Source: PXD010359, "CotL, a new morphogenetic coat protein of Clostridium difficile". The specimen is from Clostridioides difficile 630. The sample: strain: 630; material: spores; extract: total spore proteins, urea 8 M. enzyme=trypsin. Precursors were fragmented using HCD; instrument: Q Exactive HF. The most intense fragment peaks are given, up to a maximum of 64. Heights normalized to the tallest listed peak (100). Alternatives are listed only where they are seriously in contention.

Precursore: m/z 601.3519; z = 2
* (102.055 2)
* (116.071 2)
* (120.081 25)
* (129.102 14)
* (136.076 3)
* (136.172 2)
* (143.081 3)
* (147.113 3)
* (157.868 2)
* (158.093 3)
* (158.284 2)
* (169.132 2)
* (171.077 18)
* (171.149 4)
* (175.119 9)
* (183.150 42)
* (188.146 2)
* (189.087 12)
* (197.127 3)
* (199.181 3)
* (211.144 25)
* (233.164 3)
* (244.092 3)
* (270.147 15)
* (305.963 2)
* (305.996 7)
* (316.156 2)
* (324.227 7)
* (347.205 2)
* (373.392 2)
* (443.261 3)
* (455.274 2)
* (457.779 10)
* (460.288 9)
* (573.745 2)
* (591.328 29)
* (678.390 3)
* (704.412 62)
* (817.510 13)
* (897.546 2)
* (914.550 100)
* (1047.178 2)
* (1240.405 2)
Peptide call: STVPIIMLTAR
Probability: 99%
PTMs: none
Molecular formula: C53H96N14O15S
Explained intensity: 76%
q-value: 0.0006
From protein: Stage 0 sporulation protein A homolog (CD630_10130, Q18AL4)
Location: 72-82
Observed mass: 1200.689 Da
Order not fixed by the main ion series: S1-T2, P4-I5, T9-A10
Matched peaks: y(1)-NH3+ at 158.093 | int. VP-CO at 169.132 | b(2)-H2O+ at 171.077 | y(1)+ at 175.119 | int. PI-CO at 183.150 | b(2)+ at 189.087 | int. VP at 197.127 | int. PI at 211.144 | b(3)-H2O+ at 270.147 | int. PII at 324.227 | y(3)+ at 347.205 | y(4)-NH3+ at 443.261 | y(8)++ at 457.779 | y(4)+ at 460.288 | y(5)+ at 591.328 | y(6)+ at 704.412 | y(8)+ at 914.550